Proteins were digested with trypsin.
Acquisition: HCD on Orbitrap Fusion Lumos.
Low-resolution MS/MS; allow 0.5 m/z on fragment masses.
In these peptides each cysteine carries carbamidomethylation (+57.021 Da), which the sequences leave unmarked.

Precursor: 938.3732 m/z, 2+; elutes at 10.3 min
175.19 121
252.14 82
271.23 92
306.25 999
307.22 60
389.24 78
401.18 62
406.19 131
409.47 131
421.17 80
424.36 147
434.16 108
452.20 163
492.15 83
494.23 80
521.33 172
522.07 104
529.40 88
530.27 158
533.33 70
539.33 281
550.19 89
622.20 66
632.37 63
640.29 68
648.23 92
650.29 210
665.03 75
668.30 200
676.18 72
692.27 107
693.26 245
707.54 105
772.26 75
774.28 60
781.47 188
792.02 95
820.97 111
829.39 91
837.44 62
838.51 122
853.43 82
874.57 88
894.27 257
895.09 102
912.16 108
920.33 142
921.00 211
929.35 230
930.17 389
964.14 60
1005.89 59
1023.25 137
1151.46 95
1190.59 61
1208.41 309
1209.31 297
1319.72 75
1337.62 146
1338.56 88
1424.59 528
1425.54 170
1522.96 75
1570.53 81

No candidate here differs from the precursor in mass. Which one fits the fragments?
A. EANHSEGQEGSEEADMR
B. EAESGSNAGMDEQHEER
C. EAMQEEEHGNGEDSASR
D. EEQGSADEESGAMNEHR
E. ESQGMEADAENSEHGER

Option A. For the b and y ions, the match counts are 19 for A, 3 for B, 4 for C, 2 for D and 2 for E.

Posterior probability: 99%
Annotated peaks: y1 = 175.19, y2 = 306.25, y3 = 421.17, y4 = 492.15, y7 = 837.44, y8 = 894.27, y9 = 1023.25, y10 = 1151.46, y11 = 1208.41, y12 = 1337.62, y13 = 1424.59, y14^2 = 781.47, y15^2 = 838.51, b4 = 452.20, b5 = 539.33, b6 = 668.30, b8 = 853.43, b15 = 1570.53, y11-H2O = 1190.59, y12-H2O = 1319.72, y14-H2O^2 = 772.26, b4-H2O = 434.16, b5-H2O = 521.33, b5-NH3 = 522.07, b6-H2O = 650.29, a4 = 424.36, a6 = 640.29, p-H2O^2 = 929.35, y8+i = 895.09, y11+i = 1209.31, y12+i = 1338.56, y13+i = 1425.54